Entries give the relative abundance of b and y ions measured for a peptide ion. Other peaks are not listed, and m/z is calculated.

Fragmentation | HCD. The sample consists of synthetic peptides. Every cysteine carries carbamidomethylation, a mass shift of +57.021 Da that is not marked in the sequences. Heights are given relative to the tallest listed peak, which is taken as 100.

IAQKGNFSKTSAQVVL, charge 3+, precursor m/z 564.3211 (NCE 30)
  132.102 | 58 (y1)
  185.128 | 16 (b2)
  231.170 | 45 (y2)
  313.187 | 17 (b3)
  441.282 | 5 (b4)
  612.346 | 11 (b6)
  617.333 | 23 (b12++)
  625.841 | 32 (y12++)
  681.362 | 100 (b13++)
  730.896 | 73 (b14++)
  759.415 | 13 (b7)
  780.431 | 12 (b15++)
  846.447 | 10 (b8)
  974.542 | 7 (b9)

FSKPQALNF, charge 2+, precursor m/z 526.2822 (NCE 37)
  166.086 | 100 (y1)
  235.108 | 22 (b2)
  280.129 | 50 (y2)
  294.661 | 2 (b5++)
  330.179 | 17 (b6++)
  363.203 | 9 (b3)
  386.721 | 1 (b7++)
  393.213 | 8 (y3)
  460.255 | 3 (b4)
  464.250 | 1 (y4)
  588.314 | 10 (b5)
  592.309 | 1 (y5)
  659.351 | 57 (b6)
  689.362 | 15 (y6)
  772.435 | 14 (b7)
  817.457 | 11 (y7)
  886.478 | 6 (b8)
  904.489 | 6 (y8)

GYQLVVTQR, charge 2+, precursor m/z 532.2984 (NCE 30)
  175.119 | 11 (y1)
  221.092 | 28 (b2)
  303.178 | 8 (y2)
  349.151 | 55 (b3)
  404.225 | 38 (y3)
  462.235 | 17 (b4)
  503.294 | 94 (y4)
  561.303 | 5 (b5)
  602.362 | 100 (y5)
  715.446 | 93 (y6)
  843.505 | 22 (y7)